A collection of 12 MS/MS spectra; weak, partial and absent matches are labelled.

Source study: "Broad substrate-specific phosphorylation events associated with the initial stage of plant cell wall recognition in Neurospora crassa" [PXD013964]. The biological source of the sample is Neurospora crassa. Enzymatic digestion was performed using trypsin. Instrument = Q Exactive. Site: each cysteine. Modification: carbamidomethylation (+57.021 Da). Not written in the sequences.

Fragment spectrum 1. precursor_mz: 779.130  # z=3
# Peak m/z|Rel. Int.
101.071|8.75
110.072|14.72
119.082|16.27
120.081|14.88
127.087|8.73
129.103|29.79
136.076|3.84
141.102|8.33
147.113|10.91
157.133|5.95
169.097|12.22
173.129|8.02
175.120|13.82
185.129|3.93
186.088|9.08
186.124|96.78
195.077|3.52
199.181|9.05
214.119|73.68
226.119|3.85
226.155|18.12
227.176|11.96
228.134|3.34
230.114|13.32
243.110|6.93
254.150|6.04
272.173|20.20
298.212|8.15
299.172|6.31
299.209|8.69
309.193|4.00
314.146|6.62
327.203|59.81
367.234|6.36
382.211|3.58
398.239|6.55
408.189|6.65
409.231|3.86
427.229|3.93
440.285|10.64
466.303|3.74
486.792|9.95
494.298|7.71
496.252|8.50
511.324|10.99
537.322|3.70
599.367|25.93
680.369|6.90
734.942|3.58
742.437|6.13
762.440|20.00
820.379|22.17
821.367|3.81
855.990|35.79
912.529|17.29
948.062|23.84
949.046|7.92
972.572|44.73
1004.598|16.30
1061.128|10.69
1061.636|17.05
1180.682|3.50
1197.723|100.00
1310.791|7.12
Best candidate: NVLLALGGQASIPKPLPQKHPR picked at isotope +1
Certainty: secure
Modifications: none
Formula: C106H180N32O27
Backbone bonds with an ion: 14 of 21
Protein: L-ornithine N(5)-monooxygenase (NCU07117, V5IKK3)
Position in protein: 214-235
Measured neutral mass: 2334.368 Da (M+1 peak)
Order taken from the database: N1-V2, G7-Q9, A10-S11, P13-K14, P15-L16, P17-Q18
Interpreted peaks:
- y1 +R, 175.120
- y2 +P, 272.173
- y3 +H, 409.231
- y4 +K, 537.322
- y6 +PQ, 762.440
- y8 +PL, 972.572
- y8^2+, 486.792
- y10 +PK, 1197.723
- y10^2+, 599.367
- y11 +I, 1310.791
- y13^2+ +AS, 734.942
- y16^2+ +GGQ, 855.990
- y17^2+ +L, 912.529
- y18^2+ +A, 948.062
- y19^2+ +L, 1004.598
- y20^2+ +L, 1061.128
- b2 +NV, 214.119
- b3 +L, 327.203
- b4 +L, 440.285
- b5 +A, 511.324
- y10-17, 1180.682
- b3-18, 309.193
- b5-17, 494.298
- a2, 186.124
- a3, 299.209
- internal LA-28, 157.133
- internal LA, 185.129
- internal GQ, 186.088
- internal LL-28, 199.181
- internal PQ, 226.119
- internal PK, 226.155
- internal LL, 227.176
- internal LGG, 228.134
- internal GGQ, 243.110
- internal LLA, 298.212
- internal ALGG, 299.172
- internal GGQA, 314.146
- imm Q, 101.071
- imm H, 110.072
- y20^2+ isotope, 1061.636

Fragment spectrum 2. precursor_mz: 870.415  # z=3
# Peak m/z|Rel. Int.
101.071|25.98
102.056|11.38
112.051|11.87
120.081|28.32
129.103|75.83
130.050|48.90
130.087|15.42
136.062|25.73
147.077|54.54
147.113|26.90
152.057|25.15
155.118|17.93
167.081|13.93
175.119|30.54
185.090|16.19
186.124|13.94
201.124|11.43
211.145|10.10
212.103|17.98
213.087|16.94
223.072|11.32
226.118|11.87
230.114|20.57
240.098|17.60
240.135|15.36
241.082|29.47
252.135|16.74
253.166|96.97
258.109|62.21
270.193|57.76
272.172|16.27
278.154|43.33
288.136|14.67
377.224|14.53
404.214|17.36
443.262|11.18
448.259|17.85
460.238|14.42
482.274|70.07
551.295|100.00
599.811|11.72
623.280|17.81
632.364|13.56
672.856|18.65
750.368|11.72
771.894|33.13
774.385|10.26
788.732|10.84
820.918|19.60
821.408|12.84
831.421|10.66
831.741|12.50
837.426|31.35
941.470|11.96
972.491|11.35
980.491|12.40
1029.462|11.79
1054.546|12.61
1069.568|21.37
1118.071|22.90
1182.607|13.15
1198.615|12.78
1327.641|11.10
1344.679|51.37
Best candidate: IRPDS[Phospho]PSTTQTPSSTRPVSEKEQ picked at isotope +1
Certainty: probable
Modifications: phosphorylation on S5
Formula: C104H175N32O44P
Backbone bonds with an ion: 6 of 22
Protein: MFS phosphate transporter (NCU07375, Q7S2I7)
Position in protein: 689-711
Measured neutral mass: 2608.223 Da (M+1 peak)
Order taken from the database: I1-R2, P3-D4, P6-T11, P12-E20, K21-E22
Interpreted peaks:
- y1 +Q, 147.077
- y3 +KE, 404.214
- y12, 1344.679
- y18^2+, 980.491
- b2 +IR, 270.193
- b4 +PD, 482.274
- y1-17, 130.050
- y2-18, 258.109
- b2-17, 253.166
- b3-18^2+, 175.119
- b5-98, 551.295
- b21-98^2+, 1118.071
- b22-98^2+, 1182.607
- prec-98^3+, 837.426
- internal TQ-18, 212.103
- internal PD, 213.087
- internal TQ, 230.114
- imm Q, 101.071
- imm E, 102.056

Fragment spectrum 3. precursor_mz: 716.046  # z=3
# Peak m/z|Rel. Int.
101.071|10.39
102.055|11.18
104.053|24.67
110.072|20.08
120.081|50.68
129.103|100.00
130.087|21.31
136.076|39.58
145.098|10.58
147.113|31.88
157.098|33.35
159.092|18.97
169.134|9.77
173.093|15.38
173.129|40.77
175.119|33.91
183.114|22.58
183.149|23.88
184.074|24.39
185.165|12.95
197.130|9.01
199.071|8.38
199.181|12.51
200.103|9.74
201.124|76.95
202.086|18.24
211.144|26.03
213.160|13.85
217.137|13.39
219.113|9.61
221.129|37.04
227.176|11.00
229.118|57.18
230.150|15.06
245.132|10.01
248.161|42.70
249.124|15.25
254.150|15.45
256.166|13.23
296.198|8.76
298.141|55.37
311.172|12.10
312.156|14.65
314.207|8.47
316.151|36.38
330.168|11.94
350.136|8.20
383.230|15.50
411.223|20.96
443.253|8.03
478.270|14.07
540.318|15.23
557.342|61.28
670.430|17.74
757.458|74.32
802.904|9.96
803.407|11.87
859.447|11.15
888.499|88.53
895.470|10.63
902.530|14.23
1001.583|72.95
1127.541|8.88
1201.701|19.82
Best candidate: GVVTALVENGLRVDEDMVTK picked at isotope +1
Certainty: probable
Modifications: none
Formula: C91H157N25O32S
Backbone bonds with an ion: 7 of 19
Protein: Exosome complex exonuclease Rrp4 (NCU04009, Q1K617)
Position in protein: 332-351
Measured neutral mass: 2145.116 Da (M+1 peak)
Order taken from the database: G1-V2, T4-A5, V7-D16, M17-V18
Interpreted peaks:
- y1 +K, 147.113
- y2 +T, 248.161
- y4 +MV, 478.270
- y14^2+, 802.904
- y15^2+ +L, 859.447
- b2 +GV, 157.098
- b3 +V, 256.166
- y1-17, 130.087
- y2-18, 230.150
- a2, 129.103
- imm E, 102.055
- imm M, 104.053
- y14^2+ isotope, 803.407

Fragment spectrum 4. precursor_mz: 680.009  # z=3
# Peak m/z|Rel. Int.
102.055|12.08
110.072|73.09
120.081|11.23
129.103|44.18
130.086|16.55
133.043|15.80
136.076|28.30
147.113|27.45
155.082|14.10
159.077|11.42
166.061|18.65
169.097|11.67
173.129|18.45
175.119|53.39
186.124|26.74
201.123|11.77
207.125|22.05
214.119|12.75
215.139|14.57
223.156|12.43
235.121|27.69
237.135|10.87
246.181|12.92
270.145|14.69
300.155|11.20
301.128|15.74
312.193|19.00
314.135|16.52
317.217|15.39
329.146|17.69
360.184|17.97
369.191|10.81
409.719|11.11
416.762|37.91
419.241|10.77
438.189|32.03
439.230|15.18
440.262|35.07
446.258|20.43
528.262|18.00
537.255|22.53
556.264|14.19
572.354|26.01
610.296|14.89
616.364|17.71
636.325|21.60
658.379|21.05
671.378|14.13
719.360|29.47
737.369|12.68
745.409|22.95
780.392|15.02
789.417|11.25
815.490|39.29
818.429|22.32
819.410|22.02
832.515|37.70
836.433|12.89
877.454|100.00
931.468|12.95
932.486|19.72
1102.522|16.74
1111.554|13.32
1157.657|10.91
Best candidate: LSSMHIQEPHPGLSNAYR picked at isotope +1
Certainty: favoured
Measured neutral mass: 2037.005 Da (M+1 peak)
Interpreted peaks:
- y1 +R, 175.119
- y5, 610.296
- y7 +GL, 780.392
- y8 +P, 877.454
- y8^2+, 439.230
- y10 +PH, 1111.554
- b2 +LS, 201.123
- b5 +SMH, 556.264
- b3-18, 270.145
- a2, 173.129
- a5, 528.262
- imm E, 102.055
- imm H, 110.072
- imm Y, 136.076

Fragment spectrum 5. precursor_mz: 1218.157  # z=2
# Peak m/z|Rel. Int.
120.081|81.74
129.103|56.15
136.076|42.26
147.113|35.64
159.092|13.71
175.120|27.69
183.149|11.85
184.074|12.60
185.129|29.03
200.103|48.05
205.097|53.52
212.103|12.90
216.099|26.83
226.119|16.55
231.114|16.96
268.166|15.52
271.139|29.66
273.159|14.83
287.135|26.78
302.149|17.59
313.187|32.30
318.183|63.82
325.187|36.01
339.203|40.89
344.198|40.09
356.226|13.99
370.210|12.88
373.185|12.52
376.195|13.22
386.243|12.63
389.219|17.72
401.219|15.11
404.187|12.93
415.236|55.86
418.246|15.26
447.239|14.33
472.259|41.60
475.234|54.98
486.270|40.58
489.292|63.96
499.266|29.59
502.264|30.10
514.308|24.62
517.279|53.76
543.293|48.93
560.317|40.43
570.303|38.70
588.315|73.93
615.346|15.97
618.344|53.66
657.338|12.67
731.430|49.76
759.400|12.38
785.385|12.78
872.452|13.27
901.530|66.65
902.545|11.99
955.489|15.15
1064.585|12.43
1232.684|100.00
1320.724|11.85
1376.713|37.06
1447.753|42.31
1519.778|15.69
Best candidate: GFLAGAALSQAAGSPAYGLLEQTIK picked at isotope +1
Certainty: secure
Modifications: none
Formula: C110H176N28O34
Backbone bonds with an ion: 12 of 24
Protein: KapG protein (NCU06578, Q7S8N6)
Position in protein: 495-519
Measured neutral mass: 2434.299 Da (M+1 peak)
Order taken from the database: G1-F2, G5-A6, L8-A11, A12-S14, P15-A16, G18-L19, E21-I24
Interpreted peaks:
- y1 +K, 147.113
- y5, 618.344
- y6 +L, 731.430
- y8 +GL, 901.530
- y9 +Y, 1064.585
- y11 +PA, 1232.684
- y14 +AGS, 1447.753
- b2 +GF, 205.097
- b3 +L, 318.183
- b4 +A, 389.219
- b6 +GA, 517.279
- b7 +A, 588.315
- y1-18, 129.103
- b6-18, 499.266
- b7-18, 570.303
- a7, 560.317
- internal LA, 185.129
- internal QA, 200.103
- internal SQ, 216.099
- internal QAA, 271.139
- internal SQA, 287.135
- internal LAGA, 313.187
- internal PAYGL, 502.264
- internal PAYGLL, 615.346
- imm F, 120.081
- imm Y, 136.076

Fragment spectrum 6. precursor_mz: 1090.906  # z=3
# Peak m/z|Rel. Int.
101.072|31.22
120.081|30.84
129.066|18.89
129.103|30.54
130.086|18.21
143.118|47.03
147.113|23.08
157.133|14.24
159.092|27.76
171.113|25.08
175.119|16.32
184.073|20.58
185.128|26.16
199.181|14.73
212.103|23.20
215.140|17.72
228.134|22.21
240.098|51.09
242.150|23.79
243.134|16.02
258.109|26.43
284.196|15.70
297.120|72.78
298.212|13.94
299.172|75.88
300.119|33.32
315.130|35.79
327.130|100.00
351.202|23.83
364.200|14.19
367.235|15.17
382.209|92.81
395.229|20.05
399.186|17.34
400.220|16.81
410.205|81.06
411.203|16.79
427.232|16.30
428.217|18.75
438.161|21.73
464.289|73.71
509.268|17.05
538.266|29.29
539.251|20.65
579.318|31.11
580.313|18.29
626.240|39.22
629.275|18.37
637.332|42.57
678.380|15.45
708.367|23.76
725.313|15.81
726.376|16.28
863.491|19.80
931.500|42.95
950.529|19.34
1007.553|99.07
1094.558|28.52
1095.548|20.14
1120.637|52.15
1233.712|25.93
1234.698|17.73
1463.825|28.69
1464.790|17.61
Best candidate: EQGIQVALLEPNDPSDVTEIIGSGKVDLGFK picked at isotope +2
Certainty: secure
Modifications: none
Formula: C144H234N36O50
Backbone bonds with an ion: 17 of 30
Protein: 4-amino-5-hydroxymethyl-2-methylpyrimidine phosphate synthase (nmt-1, A7UXC1)
Position in protein: 32-62
Measured neutral mass: 3269.696 Da (M+2 peak)
Order taken from the database: E1-Q2, Q5-A7, L8-E10, P11-D13, P14-V17, T18-E19, G24-K25, G29-F30
Interpreted peaks:
- y1 +K, 147.113
- y3 +GF, 351.202
- y4 +L, 464.289
- y5 +D, 579.318
- y6 +V, 678.380
- y8 +GK, 863.491
- y9 +S, 950.529
- y10 +G, 1007.553
- y11 +I, 1120.637
- y12 +I, 1233.712
- y14 +TE, 1463.825
- y18^2+, 931.500
- y21^2+ +PND, 1094.558
- b2 +EQ, 258.109
- b3 +G, 315.130
- b4 +I, 428.217
- b7 +QVA, 726.376
- y1-18, 129.103
- y1-17, 130.086
- y7-17^2+, 395.229
- b2-18, 240.098
- b3-18, 297.120
- b4-18, 410.205
- b5-18, 538.266
- b5-17, 539.251
- b6-18, 637.332
- b7-18, 708.367
- a4, 400.220
- internal GI-28, 143.118
- internal AL-28, 157.133
- internal GI, 171.113
- internal AL, 185.128
- internal PN, 212.103
- internal LE-28, 215.140
- internal QV, 228.134
- internal IQ, 242.150
- internal LE, 243.134
- internal VAL, 284.196
- internal ALL, 298.212
- internal QGI, 299.172
- internal DPS, 300.119
- internal PND, 327.130
- internal PSDV, 399.186
- internal QGIQ, 427.232
- internal PNDPSD, 626.240
- internal PSDVTE, 629.275
- imm Q, 101.072
- imm F, 120.081

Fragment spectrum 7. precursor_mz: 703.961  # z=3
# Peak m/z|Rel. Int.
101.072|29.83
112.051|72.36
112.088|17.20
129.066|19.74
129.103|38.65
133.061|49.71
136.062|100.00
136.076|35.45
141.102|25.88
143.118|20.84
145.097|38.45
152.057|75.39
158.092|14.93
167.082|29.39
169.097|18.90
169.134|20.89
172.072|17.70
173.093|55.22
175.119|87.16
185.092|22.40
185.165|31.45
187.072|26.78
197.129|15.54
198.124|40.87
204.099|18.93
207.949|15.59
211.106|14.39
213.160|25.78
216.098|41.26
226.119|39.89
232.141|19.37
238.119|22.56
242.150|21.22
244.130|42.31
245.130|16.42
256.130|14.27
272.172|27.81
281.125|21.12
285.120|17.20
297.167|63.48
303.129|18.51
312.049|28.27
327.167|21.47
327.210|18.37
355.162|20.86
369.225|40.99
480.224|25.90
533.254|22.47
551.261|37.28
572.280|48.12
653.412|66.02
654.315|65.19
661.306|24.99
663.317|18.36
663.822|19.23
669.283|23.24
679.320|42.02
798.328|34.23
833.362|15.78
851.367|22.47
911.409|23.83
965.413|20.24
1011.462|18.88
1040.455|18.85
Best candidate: TNSYAGS[Phospho]VNGLNGDGAASMSR picked at isotope +1
Certainty: uncertain
Other contenders: TNSY[Phospho]AGSVNGLNGDGAASMSR picked at isotope +1 (outside chance); TNS[Phospho]YAGSVNGLNGDGAASMSR picked at isotope +1 (outside chance)
Protein: PH domain-containing protein (NCU02425, V5IKZ9)
Position in protein: 110-130
Measured neutral mass: 2108.861 Da (M+1 peak)
Interpreted peaks (first sequence):
- y1 +R, 175.119
- y4 +SMS, 480.224
- y5 +A, 551.261
- y7 +GA, 679.320
- y9 +GD, 851.367
- y10 +N, 965.413
- b2 +TN, 216.098
- b3 +S, 303.129
- y1-17, 158.092
- y5-18, 533.254
- y7-18, 661.306
- y9-18, 833.362
- b3-18, 285.120
- imm R-17, 112.088
- imm Y, 136.076

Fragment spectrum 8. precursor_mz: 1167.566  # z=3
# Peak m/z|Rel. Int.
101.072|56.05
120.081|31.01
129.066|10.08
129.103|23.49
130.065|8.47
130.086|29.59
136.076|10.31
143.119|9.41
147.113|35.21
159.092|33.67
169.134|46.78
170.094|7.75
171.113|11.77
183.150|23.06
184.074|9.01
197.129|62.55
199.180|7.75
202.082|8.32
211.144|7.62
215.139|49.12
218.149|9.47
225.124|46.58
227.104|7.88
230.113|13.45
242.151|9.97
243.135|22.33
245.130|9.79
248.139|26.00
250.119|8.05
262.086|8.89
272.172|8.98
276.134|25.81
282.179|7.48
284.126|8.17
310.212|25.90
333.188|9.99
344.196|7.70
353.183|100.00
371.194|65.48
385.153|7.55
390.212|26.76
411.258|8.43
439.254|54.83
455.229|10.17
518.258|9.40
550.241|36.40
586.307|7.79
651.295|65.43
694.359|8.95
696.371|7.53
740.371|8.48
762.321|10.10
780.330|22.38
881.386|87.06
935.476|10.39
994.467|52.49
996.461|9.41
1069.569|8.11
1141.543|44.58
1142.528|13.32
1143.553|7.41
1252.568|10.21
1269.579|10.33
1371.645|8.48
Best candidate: EIQFPVLESWLGLNNSEATTQFITETCGWK picked at isotope +2
Certainty: uncertain
Other contenders: EIQFPVLESWLGLN[Deamidated]NSEATTQFITETCGWK picked at isotope +1 (outside chance); EIQFPVLESWLGLNN[Deamidated]SEATTQFITETCGWK picked at isotope +1 (outside chance)
Protein: Eukaryotic translation initiation factor 3 subunit K (NCU09707, Q7S2R9)
Position in protein: 166-195
Measured neutral mass: 3499.676 Da (M+2 peak)
Interpreted peaks (first sequence):
- y1 +K, 147.113
- y2 +W, 333.188
- y3 +G, 390.212
- y4 +C, 550.241
- y5 +T, 651.295
- y6 +E, 780.330
- y7 +T, 881.386
- y8 +I, 994.467
- y9 +F, 1141.543
- y10 +Q, 1269.579
- b2 +EI, 243.135
- b3 +Q, 371.194
- b4 +F, 518.258
- y1-18, 129.103
- y1-17, 130.086
- y6-18, 762.321
- y10-17, 1252.568
- b2-18, 225.124
- b3-18, 353.183
- b6-18, 696.371
- a2, 215.139
- internal LG-28, 143.119
- internal PV-28, 169.134
- internal LG, 171.113
- internal PV, 197.129
- internal NS, 202.082
- internal TQ, 230.113
- internal IQ, 242.151
- internal FP, 245.130
- internal QF-28, 248.139
- internal TC, 262.086
- internal QF, 276.134
- internal PVL, 310.212
- internal FPV, 344.196
- internal PVLE, 439.254
- imm Q, 101.072
- imm F, 120.081
- imm W, 159.092

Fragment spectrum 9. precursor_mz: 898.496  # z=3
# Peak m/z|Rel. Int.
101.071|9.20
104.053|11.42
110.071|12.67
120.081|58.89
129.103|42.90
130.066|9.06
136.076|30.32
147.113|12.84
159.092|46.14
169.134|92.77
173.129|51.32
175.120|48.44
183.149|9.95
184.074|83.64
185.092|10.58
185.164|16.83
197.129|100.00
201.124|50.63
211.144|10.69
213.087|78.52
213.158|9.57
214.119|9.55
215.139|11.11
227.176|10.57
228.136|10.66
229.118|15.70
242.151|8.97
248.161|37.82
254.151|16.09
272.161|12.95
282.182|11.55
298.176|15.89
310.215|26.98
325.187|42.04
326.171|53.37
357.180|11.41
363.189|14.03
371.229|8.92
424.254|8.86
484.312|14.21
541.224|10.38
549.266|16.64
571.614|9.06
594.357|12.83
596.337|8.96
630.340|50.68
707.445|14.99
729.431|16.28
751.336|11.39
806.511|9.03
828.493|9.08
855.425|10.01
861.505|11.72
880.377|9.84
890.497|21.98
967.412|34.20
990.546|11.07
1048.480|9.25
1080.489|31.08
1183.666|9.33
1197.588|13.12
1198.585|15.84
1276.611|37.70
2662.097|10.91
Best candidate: TAPVQVGLLVPDLIPVISEAMWDTK picked at isotope +1
Certainty: probable
Modifications: none
Formula: C124H202N28O36S
Backbone bonds with an ion: 10 of 24
Protein: Elongation factor 3 (NCU07922, Q7S9Z6)
Position in protein: 165-189
Measured neutral mass: 2692.466 Da (M+1 peak)
Order taken from the database: T1-V6, G7-I14, P15-V16, A20-M21
Interpreted peaks:
- y1 +K, 147.113
- y2 +T, 248.161
- y3 +D, 363.189
- y4 +W, 549.266
- y6 +AM, 751.336
- y7 +E, 880.377
- y8 +S, 967.412
- y9 +I, 1080.489
- y11 +PV, 1276.611
- b6, 596.337
- y1-18, 129.103
- b9-18, 861.505
- a3, 242.151
- imm Q, 101.071
- imm M, 104.053
- imm W, 159.092

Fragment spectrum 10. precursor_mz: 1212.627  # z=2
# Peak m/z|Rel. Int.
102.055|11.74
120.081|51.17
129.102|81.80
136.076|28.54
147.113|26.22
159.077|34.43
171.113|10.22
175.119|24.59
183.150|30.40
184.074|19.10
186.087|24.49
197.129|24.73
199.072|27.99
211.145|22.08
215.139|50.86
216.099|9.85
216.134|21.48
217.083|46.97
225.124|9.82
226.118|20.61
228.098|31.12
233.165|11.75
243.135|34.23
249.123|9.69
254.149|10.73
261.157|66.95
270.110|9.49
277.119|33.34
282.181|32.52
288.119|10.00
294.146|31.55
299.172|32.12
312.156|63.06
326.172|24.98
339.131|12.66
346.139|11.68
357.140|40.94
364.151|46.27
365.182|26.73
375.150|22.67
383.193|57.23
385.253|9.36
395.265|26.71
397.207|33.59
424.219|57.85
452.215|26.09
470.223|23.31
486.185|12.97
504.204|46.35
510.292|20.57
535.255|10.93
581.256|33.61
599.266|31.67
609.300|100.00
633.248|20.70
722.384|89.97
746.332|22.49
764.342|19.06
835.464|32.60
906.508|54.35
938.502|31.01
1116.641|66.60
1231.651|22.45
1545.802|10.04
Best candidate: EISASEFINTVDPIAILGQYNK picked at isotope +2
Certainty: favoured
Other contenders: EISASEFIN[Deamidated]TVDPIAILGQYNK picked at isotope +1 (outside chance)
Protein: AdoMet-dependent rRNA methyltransferase spb1 (spb1, Q9P6V8)
Position in protein: 254-275
Measured neutral mass: 2423.239 Da (M+2 peak)
Interpreted peaks (first sequence):
- y1 +K, 147.113
- y2 +N, 261.157
- y3 +Y, 424.219
- y5 +GQ, 609.300
- y6 +L, 722.384
- y7 +I, 835.464
- y8 +A, 906.508
- y10 +PI, 1116.641
- y11 +D, 1231.651
- y14 +NTV, 1545.802
- b2 +EI, 243.135
- b7, 764.342
- y1-18, 129.102
- y4-17, 535.255
- b2-18, 225.124
- b3-18, 312.156
- b4-18, 383.193
- b5-18, 470.223
- b6-18, 599.266
- b7-18, 746.332
- a1, 102.055
- a2, 215.139
- internal SA, 159.077
- internal LG, 171.113
- internal PI-28, 183.150
- internal GQ, 186.087
- internal SE-18, 199.072
- internal PI, 211.145
- internal NT, 216.099
- internal SE, 217.083
- internal EF-28, 249.123
- internal ASE-18, 270.110
- internal EF, 277.119
- internal PIA, 282.181
- internal ASE, 288.119
- internal LGQ, 299.172
- internal DPI, 326.172
- internal SEF-18, 346.139
- internal SEF, 364.151
- internal SASE, 375.150
- internal PIAI, 395.265
- internal DPIA, 397.207
- imm F, 120.081
- imm Y, 136.076

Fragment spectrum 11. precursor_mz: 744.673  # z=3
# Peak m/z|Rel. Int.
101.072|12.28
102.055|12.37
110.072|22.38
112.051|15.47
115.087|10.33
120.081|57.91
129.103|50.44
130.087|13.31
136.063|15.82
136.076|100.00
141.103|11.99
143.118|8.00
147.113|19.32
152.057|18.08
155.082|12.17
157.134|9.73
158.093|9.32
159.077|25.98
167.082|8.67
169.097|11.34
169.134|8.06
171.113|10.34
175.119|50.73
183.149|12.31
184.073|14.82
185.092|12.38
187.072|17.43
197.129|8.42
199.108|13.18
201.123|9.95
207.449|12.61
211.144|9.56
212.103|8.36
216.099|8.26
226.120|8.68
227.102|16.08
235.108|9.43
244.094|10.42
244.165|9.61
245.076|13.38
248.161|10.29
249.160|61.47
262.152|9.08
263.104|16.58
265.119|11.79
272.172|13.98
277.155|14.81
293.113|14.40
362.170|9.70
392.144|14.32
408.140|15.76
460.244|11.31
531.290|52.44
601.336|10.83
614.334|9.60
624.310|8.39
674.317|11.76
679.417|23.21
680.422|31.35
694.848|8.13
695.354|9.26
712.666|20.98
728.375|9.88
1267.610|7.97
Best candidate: IYEDFVVATTEHNT[Phospho]PTASR picked at isotope +1
Certainty: probable
Modifications: phosphorylation on T14
Formula: C94H144N25O36P
Backbone bonds with an ion: 4 of 18
Protein: Homeobox domain-containing protein (NCU03266, Q7SEG2)
Position in protein: 609-627
Measured neutral mass: 2230.997 Da (M+1 peak)
Order taken from the database: I1-Y2, E3-T14, P15-A17
Interpreted peaks:
- y1 +R, 175.119
- y2 +S, 262.152
- y5 +PTA, 531.290
- b2 +IY, 277.155
- y1-17, 158.093
- y6-98, 614.334
- y7-98, 728.375
- y12-98, 1267.610
- a2, 249.160
- internal DFV, 362.170
- internal EDF, 392.144
- internal YED, 408.140
- imm E, 102.055
- imm H, 110.072
- imm F, 120.081
- imm Y, 136.076

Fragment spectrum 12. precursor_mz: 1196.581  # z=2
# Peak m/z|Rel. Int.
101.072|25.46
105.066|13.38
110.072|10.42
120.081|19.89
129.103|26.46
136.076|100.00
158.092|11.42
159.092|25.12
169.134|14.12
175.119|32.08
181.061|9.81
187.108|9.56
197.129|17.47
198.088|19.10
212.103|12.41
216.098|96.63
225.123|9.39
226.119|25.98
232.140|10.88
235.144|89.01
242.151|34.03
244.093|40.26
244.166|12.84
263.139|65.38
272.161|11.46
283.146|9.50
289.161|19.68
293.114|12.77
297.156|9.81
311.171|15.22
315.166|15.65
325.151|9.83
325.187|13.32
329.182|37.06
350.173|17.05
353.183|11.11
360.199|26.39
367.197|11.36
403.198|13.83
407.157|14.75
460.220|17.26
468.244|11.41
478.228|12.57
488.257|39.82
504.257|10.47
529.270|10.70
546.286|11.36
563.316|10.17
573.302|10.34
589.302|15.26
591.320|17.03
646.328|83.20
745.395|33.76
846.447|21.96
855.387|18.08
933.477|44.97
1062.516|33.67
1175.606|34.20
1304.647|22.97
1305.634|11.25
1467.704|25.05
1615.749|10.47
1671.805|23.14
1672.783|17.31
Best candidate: YVSQLQGFYELESTVGTGAAGGR picked at isotope +2
Certainty: favoured
Other contenders: YVSQLQ[Deamidated]GFYELESTVGTGAAGGR picked at isotope +1 (outside chance)
Protein: 26S proteasome non-ATPase regulatory subunit 8 (rpn-12, Q7S027)
Position in protein: 82-104
Measured neutral mass: 2391.147 Da (M+2 peak)
Interpreted peaks (first sequence):
- y1 +R, 175.119
- y2 +G, 232.140
- y3 +G, 289.161
- y4 +A, 360.199
- y6 +GA, 488.257
- y7 +T, 589.302
- y8 +G, 646.328
- y9 +V, 745.395
- y10 +T, 846.447
- y11 +S, 933.477
- y12 +E, 1062.516
- y13 +L, 1175.606
- y14 +E, 1304.647
- y15 +Y, 1467.704
- y17 +GF, 1671.805
- b2 +YV, 263.139
- b3 +S, 350.173
- b4 +Q, 478.228
- b5 +L, 591.320
- y1-17, 158.092
- b4-18, 460.220
- b5-18, 573.302
- a2, 235.144
- a5, 563.316
- internal VS, 187.108
- internal SQ-18, 198.088
- internal SQ, 216.098
- internal QL, 242.151
- internal YE, 293.114
- internal VSQ-18, 297.156
- internal SQL-18, 311.171
- internal VSQ, 315.166
- internal SQL, 329.182
- imm Q, 101.072
- imm F, 120.081
- imm Y, 136.076